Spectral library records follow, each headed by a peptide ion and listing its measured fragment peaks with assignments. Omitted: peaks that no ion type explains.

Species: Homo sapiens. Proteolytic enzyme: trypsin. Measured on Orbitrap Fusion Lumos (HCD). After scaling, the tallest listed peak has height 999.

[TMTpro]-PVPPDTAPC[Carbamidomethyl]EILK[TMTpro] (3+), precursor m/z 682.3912
230.095 103 int PC[Carbamidomethyl]-CO
258.090 220 int PC[Carbamidomethyl]
290.080 62 int C[Carbamidomethyl]E
305.214 65 intact tag
310.139 50 int PPD
387.133 338 int PC[Carbamidomethyl]E
403.164 45 int C[Carbamidomethyl]EI
411.187 62 int PPDT
451.320 494 y1
473.341 172 a2
482.224 76 int PPDTA
500.217 115 int PC[Carbamidomethyl]EI
501.336 999 b2
532.310 130 y6 2+
564.404 529 y2
598.389 23 b3
613.301 21 int PC[Carbamidomethyl]EIL
677.488 187 y3
788.520 32 y4-H2O
806.530 144 y4
810.468 97 b5
893.505 38 b6-H2O
911.516 116 b6
954.557 56 a7
964.542 56 b7-H2O
966.560 72 y5
982.552 351 b7
1063.614 180 y6
Confidence in the match: confident

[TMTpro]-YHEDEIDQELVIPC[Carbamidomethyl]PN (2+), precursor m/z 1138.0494
230.113 904 y2
390.144 149 y3
487.196 301 y4
600.280 101 y5
667.812 322 b8 2+
732.333 999 b9 2+
734.378 87 b3
788.875 228 b10 2+
849.405 137 b4
978.446 173 b5
1091.530 172 b6
1206.557 282 b7
1334.616 90 b8
1463.658 249 b9
1576.742 242 b10
1675.809 169 b11
1788.891 68 b12
Confidence in the match: confident

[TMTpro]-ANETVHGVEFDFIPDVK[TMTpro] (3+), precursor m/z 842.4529
110.071 186 immonium H
120.081 47 immonium F
195.087 55 int HG
213.087 38 int PD
294.156 39 int VHG
305.214 61 intact tag
376.251 32 b1
381.737 35 y4 2+
451.320 319 y1
478.759 239 b6 2+
507.270 425 b7 2+
550.388 281 y2
556.804 220 b8 2+
619.336 73 b3
621.325 258 b9 2+
665.415 66 y3
694.860 59 b10 2+
702.373 46 b4-H2O
720.383 198 b4
744.458 28 y4-H2O
752.372 609 b11 2+
752.874 659 b11 2+ M+1
762.467 999 y4
791.457 50 a5
801.440 76 b5-H2O
819.452 350 b5
825.906 153 b12 2+
826.408 281 b12 2+ M+1
875.551 76 y5
956.510 94 b6
1022.619 38 y6
Confidence in the match: confident